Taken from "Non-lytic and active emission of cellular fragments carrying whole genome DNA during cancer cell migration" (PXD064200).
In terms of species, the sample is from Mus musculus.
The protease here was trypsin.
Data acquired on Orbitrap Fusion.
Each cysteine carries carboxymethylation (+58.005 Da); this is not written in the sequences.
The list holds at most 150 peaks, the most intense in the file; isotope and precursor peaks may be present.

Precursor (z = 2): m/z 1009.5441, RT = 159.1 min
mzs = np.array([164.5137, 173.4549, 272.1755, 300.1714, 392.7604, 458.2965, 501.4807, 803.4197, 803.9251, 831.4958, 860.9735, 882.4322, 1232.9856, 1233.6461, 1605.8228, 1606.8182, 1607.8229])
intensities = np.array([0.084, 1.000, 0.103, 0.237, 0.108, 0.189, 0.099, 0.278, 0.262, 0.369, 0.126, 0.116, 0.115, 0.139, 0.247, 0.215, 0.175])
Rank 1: LWIPGFAEMAAPLYPLTK (highly likely)
PTMs: none
Chemical formula: C99H148N20O23S
Error: -0.5 ppm
Precursor neutral mass: 2017.074 Da
Order taken from the database: L1-W2, P4-A7, E8-A11, P12-Y14, P15-K18
Ions assigned: 458.2965 = y4+, 831.4958 = y7+, 1233.6461 = y11+, 1605.8228 = y15+, 803.4197 = y15++, 300.1714 = b2+, 272.1755 = a2+, 803.9251 = y15++ isotope, 1606.8182 = y15+ isotope, 1607.8229 = y15+ 2nd isotope